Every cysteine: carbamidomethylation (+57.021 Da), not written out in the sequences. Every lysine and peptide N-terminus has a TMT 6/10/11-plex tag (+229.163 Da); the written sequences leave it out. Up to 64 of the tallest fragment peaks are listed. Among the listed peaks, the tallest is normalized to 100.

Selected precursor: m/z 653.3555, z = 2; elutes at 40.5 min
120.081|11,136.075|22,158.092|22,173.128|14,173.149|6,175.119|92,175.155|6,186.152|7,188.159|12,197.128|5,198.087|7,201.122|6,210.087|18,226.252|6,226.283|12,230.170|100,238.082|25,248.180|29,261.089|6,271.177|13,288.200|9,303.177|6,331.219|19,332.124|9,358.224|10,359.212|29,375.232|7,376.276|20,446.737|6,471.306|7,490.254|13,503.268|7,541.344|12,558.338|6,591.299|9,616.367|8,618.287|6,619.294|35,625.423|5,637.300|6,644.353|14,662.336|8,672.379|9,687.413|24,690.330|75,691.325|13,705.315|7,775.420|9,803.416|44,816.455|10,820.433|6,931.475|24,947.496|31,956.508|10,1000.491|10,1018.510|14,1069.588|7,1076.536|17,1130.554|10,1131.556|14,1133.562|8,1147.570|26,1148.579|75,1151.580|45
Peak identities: {"y_1-NH3": 158.092, "int. SL-CO": 173.128, "y_1": 175.119, "int. SL": 201.122, "tag ion": 230.170, "int. ME": 261.089, "y_2-NH3": 271.177, "y_2": 288.200, "a_1": 331.219, "int. MEA": 332.124, "b_1": 359.212, "y_3": 375.232, "b_2": 490.254, "a_3": 591.299, "b_3": 619.294, "p-H2O 2+": 644.353, "a_4": 662.336, "y_6": 687.413, "b_4": 690.330, "a_5": 775.420, "b_5": 803.416, "y_7": 816.455, "b_6": 931.475, "y_8": 947.496, "b_7-H2O": 1000.491, "b_7": 1018.510}
Potential peptides: {"EMEALQSLR": "near certain, 99%"}
Modified residues: only the fixed ones
Explained intensity: 56%
Bond coverage: 8 of 8
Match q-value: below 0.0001
Taxon: Homo sapiens

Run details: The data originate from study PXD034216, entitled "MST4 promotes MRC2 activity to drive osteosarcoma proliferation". This one is from Homo sapiens. Experimental condition: strain: SaOS-2; material: osteosarcoma cells; tmt mix: MST4 overexpression and empty vector control, three replicates each. Proteins were subjected to digestion with trypsin. The peptide ions were fragmented by HCD; the mass spectrometer was Orbitrap Fusion.